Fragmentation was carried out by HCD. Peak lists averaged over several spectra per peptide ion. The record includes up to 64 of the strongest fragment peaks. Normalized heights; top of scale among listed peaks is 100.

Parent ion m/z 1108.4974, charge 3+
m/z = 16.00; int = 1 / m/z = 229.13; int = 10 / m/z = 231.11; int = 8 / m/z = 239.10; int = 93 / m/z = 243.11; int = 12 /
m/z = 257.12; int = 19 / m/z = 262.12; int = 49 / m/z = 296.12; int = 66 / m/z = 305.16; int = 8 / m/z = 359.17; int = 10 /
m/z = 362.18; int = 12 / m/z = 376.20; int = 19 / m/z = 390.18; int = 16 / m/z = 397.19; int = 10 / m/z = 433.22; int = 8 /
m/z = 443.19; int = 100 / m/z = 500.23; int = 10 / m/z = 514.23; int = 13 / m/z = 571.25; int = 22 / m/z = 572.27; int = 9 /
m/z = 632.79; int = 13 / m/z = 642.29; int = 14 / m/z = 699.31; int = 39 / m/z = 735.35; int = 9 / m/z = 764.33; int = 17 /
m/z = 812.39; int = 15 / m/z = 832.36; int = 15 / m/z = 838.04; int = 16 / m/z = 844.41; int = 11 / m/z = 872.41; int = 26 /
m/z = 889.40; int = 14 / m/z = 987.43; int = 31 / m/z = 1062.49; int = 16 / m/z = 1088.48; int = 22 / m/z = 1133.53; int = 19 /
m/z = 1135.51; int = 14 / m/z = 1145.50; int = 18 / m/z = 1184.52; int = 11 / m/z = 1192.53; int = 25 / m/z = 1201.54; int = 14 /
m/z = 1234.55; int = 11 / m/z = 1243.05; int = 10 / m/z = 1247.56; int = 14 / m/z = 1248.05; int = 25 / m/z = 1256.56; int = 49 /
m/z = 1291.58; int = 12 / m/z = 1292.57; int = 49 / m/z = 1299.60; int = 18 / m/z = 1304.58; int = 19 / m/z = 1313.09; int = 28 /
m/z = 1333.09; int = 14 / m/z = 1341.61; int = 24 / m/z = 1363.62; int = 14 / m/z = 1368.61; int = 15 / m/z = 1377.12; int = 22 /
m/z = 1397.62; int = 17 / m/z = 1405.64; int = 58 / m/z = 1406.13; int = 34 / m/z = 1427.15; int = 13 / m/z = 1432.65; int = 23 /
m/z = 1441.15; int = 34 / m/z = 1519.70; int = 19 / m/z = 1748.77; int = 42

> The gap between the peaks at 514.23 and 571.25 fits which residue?
Measured gap 57.02 versus residue mass 57.02: a match to glycine (G).

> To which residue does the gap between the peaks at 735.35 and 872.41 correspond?
A residue mass of 137.06, that of histidine (H), matches the observed gap of 137.06.

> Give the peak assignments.
239.10,y2
296.12,y3
443.19,y4
514.23,y5
571.25,y6
642.29,y7
699.31,y8
812.39,y9
735.35,b6
872.41,b7
987.43,b8
1088.48,b9
1145.50,b10
1292.57,b11
1405.64,b12
1748.77,b15
1135.51,b20²⁺
1192.53,b21²⁺
1256.56,b22²⁺
1313.09,b23²⁺
1341.61,b24²⁺
1377.12,b25²⁺
1441.15,b27²⁺
1248.05,b22-NH3²⁺
1304.58,b23-NH3²⁺
1333.09,b24-NH3²⁺
1368.61,b25-NH3²⁺
1432.65,b27-NH3²⁺
844.41,a7
243.11,int(NQ)
257.12,int(GAGA)
262.12,int(FGG)

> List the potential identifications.
LGWSQYHDTGFIDNNGPTHENQLGAGAFGGY
Reliability: 0.99
Other contenders: n/a

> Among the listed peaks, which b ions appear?
b6, b7, b8, b9, b10, b11, b12, b15, b20, b21, b22, b23, b24, b25 and b27.

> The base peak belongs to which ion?
Peak at m/z 443.19, assigned y4: the last 4 residues (FGGY), charge 1+.

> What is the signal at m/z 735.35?
At m/z 735.35: b6, corresponding to the first 6 residues (LGWSQY), charge 1+.